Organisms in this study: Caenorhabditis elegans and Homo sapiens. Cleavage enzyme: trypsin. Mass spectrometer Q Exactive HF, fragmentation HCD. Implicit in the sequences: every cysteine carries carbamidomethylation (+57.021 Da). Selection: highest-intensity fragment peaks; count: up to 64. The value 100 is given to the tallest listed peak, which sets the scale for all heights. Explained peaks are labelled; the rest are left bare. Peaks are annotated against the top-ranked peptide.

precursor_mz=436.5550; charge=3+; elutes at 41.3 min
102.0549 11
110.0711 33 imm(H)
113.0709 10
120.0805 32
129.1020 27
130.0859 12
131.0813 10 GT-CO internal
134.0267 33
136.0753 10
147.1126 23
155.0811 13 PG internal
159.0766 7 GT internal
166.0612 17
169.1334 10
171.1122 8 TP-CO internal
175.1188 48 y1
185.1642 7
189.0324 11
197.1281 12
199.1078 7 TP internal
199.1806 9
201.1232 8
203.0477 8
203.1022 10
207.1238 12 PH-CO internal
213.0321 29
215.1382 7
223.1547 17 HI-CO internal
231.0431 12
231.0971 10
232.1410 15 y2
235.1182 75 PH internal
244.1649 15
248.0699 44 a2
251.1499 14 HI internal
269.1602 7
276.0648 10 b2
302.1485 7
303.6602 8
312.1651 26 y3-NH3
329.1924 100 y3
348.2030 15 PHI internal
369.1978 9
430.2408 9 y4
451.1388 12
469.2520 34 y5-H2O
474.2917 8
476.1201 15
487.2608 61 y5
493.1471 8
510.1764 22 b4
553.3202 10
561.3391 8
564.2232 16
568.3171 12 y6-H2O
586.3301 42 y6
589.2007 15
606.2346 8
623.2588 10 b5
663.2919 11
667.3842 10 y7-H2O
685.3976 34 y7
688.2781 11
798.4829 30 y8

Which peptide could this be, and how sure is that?
DCPHIVVGTPGR (prob. 99%)

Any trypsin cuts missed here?
There are none.